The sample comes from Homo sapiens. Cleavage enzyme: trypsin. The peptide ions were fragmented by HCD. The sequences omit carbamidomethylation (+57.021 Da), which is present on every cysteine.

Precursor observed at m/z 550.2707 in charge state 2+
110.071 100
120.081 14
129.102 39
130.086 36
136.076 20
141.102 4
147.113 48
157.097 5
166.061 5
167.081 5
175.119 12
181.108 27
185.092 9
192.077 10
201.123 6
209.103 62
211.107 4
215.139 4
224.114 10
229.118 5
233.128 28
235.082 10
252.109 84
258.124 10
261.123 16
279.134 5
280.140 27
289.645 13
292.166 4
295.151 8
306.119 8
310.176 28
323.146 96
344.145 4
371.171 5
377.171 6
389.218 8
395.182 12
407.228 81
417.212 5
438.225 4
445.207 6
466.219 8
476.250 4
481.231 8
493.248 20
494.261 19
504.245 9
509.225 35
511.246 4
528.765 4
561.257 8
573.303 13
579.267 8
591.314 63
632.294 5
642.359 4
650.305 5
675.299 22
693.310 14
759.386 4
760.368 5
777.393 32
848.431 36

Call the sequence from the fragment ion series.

Neutral mass 1098.527 Da (precursor m/z 550.2707, 2+).

The y ladder begins at 19.018 (water plus a proton) and is read from the C-terminus:
y1 147.113: +128.095 = K
y2 310.176: +163.063 = Y
y3 407.228: +97.052 = P
y4 494.261: +87.033 = S
y5 591.314: +97.053 = P
y6 777.393: +186.079 = W
y7 848.431: +71.038 = A
Mass difference, last y ion to MH+: 251.10 = a gap that may be H + N (this step gives no order)

b fragments, read from the N-terminus, starting with one proton (1.007):
b2 252.109: +251.102 = a gap that may be H + N (this step gives no order)
b3 323.146: +71.037 = A
b4 509.225: +186.079 = W
b6 693.310: +184.085 = a gap that may be P + S (this step gives no order)
Delta mass, final b ion to full peptide (MH+ minus water): 388.21 = a stretch of undetermined residues

The steps fix <gap 251.102>AWPSPYK, where a mass stands for residues that they leave open.

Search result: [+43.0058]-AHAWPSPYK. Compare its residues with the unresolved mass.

251.102 Da is [+43.0058]-AH, whose residues add up to 251.102.
The peptide's calculated mass is 1098.525 Da.

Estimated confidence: very strong
Peaks accounted for:
- 110.071: immonium H
- 323.146: b3
- 252.109: b2
- 407.228: y3
- 591.314: y5
- 209.103: internal HA
- 147.113: y1
- 129.102: y1-H2O
- 130.086: y1-NH3
- 848.431: y7
- 509.225: b4
- 777.393: y6
- 310.176: y2
- 233.128: internal PY-CO
- 181.108: internal HA-CO
- 675.299: b6-H2O
- 136.076: immonium Y
- 493.248: y8++
- 494.261: y4
- 261.123: internal PY
- 693.310: b6
- 573.303: y5-H2O
- 395.182: internal HAW
- 224.114: a2
- 258.124: internal AW
- 185.092: internal PS
- 295.151: a3
- 389.218: y3-H2O
- 481.231: a4
- 445.207: internal PSPY
- 167.081: internal PS-H2O
- 371.171: internal WPS
- 760.368: y6-NH3
- 157.097: internal PS-CO
- 476.250: y4-H2O
- 759.386: y6-H2O
- 292.166: y2-H2O